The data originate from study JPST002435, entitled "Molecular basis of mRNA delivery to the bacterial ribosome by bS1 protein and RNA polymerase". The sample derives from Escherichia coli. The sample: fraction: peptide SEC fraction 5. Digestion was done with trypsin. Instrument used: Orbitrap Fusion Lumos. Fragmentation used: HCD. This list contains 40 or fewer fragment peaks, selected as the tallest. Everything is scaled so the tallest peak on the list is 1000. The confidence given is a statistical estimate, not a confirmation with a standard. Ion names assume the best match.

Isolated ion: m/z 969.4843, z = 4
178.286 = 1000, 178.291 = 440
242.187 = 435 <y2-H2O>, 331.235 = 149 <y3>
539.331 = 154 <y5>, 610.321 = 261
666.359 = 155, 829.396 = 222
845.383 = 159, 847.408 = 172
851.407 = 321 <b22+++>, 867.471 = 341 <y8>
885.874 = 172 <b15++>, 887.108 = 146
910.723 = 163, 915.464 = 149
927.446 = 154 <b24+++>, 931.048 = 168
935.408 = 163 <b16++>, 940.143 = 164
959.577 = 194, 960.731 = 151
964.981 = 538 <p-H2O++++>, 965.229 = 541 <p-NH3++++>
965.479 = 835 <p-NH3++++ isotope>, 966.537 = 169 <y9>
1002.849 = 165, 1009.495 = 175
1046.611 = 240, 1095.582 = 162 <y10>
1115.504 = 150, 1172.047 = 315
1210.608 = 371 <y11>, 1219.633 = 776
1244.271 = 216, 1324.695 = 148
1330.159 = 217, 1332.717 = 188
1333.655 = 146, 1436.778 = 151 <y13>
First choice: MSMGHEVVGHWFNEEVKE(+14.02)NLALLDEVEQAAHALK (30%) / MSMGHEVVGHWFNEEVK(+14.02)ENLALLDEVEQAAHALK (5%)
The peaks do not settle the modification site.
Precursor neutral mass: 3873.908 Da